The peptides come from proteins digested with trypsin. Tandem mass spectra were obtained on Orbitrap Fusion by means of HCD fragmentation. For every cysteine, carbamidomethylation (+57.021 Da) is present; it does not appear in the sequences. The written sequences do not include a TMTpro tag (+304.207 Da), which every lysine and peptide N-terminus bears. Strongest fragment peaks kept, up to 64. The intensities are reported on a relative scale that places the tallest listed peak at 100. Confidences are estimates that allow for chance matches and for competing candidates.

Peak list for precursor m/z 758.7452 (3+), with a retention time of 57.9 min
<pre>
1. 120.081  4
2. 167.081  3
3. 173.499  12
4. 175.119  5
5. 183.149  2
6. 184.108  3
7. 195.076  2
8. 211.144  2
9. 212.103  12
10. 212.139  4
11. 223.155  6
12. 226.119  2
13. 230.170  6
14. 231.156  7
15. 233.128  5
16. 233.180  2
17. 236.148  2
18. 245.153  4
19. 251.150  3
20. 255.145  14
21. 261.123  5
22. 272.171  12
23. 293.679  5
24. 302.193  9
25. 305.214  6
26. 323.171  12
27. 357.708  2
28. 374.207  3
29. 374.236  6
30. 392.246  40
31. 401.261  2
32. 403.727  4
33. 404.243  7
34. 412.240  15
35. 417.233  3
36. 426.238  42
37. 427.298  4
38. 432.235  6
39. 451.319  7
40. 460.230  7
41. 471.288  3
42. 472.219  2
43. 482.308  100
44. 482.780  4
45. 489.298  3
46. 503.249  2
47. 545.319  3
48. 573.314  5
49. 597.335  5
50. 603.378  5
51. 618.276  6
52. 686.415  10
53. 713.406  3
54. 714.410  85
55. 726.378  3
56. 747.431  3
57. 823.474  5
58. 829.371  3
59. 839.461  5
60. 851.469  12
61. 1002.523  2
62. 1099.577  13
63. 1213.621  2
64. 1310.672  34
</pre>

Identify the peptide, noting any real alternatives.
SPPQHIPNPYLEDPIPR
Probability: 0.99
Other possibilities: none in contention

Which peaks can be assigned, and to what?
y1: 175.119
internal IP-CO: 183.149
internal PN-CO: 184.108
internal IP: 211.144
internal PN: 212.103
internal HI-CO: 223.155
internal PQ: 226.119
internal PY-CO: 233.128
internal HI: 251.150
y2-NH3: 255.145
internal PY: 261.123
y2: 272.171
tag ion: 305.214
internal PPQ: 323.171
internal PYL: 374.207
b1: 392.246
b5-H2O^2: 417.233
b5^2: 426.238
internal PPQH: 460.230
b2-H2O: 471.288
internal PNPY: 472.219
y4: 482.308
b6^2: 482.780
b2: 489.298
internal PYLE: 503.249
internal PPQHI: 573.314
y5: 597.335
internal PYLED: 618.276
a4: 686.415
b4: 714.410
y6: 726.378
a5: 823.474
y7: 839.461
b5: 851.469
y8: 1002.523
y9: 1099.577
y10: 1213.621
y11: 1310.672

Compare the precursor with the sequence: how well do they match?
The calculated m/z is 758.7449, so the error is +0.4 ppm.

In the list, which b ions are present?
b1, b2, b4, b5 and b6.